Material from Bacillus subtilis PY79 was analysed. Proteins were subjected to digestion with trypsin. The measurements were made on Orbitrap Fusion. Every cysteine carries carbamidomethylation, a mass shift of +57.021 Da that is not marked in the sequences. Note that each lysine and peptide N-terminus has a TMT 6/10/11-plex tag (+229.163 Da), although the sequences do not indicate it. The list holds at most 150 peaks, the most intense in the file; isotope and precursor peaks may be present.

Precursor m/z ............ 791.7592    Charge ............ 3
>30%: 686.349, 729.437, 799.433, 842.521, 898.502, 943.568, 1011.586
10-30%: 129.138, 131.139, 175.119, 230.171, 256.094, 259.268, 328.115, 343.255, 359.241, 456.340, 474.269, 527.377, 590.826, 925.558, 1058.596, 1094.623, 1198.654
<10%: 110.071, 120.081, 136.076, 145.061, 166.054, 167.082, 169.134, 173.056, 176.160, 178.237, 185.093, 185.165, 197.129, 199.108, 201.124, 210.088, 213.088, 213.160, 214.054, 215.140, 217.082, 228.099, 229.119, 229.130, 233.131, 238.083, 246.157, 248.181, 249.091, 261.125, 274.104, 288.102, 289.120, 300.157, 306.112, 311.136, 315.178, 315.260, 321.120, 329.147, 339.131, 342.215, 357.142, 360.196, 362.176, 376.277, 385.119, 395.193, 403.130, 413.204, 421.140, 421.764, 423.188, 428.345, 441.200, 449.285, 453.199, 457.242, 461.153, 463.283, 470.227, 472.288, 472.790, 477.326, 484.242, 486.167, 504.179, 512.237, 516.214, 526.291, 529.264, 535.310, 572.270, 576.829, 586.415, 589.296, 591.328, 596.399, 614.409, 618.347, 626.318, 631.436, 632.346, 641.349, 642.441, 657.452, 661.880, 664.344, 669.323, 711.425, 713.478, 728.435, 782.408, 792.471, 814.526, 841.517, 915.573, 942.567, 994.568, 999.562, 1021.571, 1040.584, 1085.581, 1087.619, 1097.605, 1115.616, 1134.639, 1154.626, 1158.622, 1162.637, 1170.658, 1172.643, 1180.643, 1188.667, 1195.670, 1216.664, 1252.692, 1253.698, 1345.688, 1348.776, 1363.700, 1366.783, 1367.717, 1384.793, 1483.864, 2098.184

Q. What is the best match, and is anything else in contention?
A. LIASDLTNGTM[Oxidation]IVLPDDLAR (0.90)

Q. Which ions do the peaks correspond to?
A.
ion	m/z
reporter	129.138
reporter	131.139
y1	175.119
PD-CO internal	185.093
IV-CO internal	185.165
LT-H2O internal	197.129
DL-CO internal	201.124
PD internal	213.088
IV internal	213.160
LT internal	215.140
DL internal	229.119
y2-NH3	229.130
tag ion	230.171
M[Oxidation]I-CO internal	233.131
y2	246.157
TM[Oxidation] internal	249.091
ASD-H2O internal	256.094
M[Oxidation]I internal	261.125
ASD internal	274.104
GTM[Oxidation]-H2O internal	288.102
DLA internal	300.157
GTM[Oxidation] internal	306.112
a1	315.260
PDD internal	328.115
y3-NH3	342.215
b1	343.255
y3	359.241
M[Oxidation]IV internal	360.196
TM[Oxidation]I internal	362.176
a2	428.345
LPDD internal	441.200
b2	456.340
y4-NH3	457.242
y4	474.269
PDDLA internal	512.237
b3	527.377
y5-NH3	572.270
a4	586.415
y5	589.296
b4-H2O	596.399
b4	614.409
y6-NH3	669.323
y6	686.349
b5-H2O	711.425
b5	729.437
y7-NH3	782.408
y7	799.433
a6	814.526
b6	842.521
y8	898.502
a7	915.573
b7-H2O	925.558
b7	943.568
y9-NH3	994.568
y9	1011.586
b8-NH3	1040.584
y10-CH4SO	1094.623
b9-NH3	1097.605
y10	1158.622
y11-CH4SO	1195.670
b10-NH3	1198.654
y12-CH4SO	1252.692
b11-NH3	1345.688

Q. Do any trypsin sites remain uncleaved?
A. No missed sites.

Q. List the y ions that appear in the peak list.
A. y1, y2, y3, y4, y5, y6, y7, y8, y9 and y10.